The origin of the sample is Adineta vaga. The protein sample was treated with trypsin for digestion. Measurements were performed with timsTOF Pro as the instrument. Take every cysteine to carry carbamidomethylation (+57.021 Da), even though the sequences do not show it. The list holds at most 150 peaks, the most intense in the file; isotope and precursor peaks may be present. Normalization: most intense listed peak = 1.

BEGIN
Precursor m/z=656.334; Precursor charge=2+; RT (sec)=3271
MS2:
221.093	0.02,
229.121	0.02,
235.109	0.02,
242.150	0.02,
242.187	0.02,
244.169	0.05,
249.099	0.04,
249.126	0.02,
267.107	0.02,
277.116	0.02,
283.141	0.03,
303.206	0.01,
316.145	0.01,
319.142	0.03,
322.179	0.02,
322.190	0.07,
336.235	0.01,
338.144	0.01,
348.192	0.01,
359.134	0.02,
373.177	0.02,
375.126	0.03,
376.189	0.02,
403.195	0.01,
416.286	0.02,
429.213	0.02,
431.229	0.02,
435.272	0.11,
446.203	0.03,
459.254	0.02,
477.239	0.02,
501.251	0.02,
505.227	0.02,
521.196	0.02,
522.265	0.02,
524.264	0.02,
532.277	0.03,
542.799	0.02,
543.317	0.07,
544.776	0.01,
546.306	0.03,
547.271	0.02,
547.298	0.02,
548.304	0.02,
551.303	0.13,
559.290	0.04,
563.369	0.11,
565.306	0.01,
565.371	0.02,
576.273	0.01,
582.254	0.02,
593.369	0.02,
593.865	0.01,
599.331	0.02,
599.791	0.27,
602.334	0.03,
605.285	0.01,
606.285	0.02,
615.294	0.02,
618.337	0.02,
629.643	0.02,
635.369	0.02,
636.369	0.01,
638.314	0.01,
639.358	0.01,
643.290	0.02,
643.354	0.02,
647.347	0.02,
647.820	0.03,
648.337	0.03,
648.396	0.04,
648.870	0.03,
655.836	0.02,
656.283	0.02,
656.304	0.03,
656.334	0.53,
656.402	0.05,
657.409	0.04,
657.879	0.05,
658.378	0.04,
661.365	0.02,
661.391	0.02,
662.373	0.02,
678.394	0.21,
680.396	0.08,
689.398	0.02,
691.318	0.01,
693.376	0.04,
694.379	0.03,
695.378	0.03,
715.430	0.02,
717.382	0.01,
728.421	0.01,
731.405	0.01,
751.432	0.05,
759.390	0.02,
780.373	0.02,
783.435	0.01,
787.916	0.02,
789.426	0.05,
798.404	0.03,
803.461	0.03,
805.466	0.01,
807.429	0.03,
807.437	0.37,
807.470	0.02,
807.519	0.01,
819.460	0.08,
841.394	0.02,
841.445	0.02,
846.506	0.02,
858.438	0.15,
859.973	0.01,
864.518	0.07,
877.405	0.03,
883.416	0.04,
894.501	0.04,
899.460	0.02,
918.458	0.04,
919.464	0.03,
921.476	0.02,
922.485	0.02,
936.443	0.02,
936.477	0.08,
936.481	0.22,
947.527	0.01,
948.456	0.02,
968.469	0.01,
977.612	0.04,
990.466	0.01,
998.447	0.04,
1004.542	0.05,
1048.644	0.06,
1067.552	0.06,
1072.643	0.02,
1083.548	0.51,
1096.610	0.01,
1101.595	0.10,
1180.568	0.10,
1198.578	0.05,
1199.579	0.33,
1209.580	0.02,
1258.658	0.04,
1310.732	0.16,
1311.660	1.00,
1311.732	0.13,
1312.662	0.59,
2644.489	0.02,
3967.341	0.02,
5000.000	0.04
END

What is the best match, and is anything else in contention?
LDFEEDKIFR (confidence 99%)

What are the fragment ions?
y2 at 322.190 | y3 at 435.272 | y4 at 563.369 | y5 at 678.394 | y6 at 807.437 | y7 at 936.477 | y8 at 1083.548 | y9 at 1198.578 | y9(2+) at 599.791 | b2 at 229.121 | b3 at 376.189 | b4 at 505.227 | b7 at 877.405 | b8 at 990.466 | y5-NH3 at 661.365 | y6-H2O at 789.426 | y7-H2O at 918.458 | y9-H2O at 1180.568 | a3 at 348.192 | a4 at 477.239 | precursor-NH3(2+) at 647.820 | precursor(2+) at 656.334 | precursor at 1311.660 | y5-NH3 isotope at 662.373 | y7-H2O isotope at 919.464 | precursor isotope at 1312.662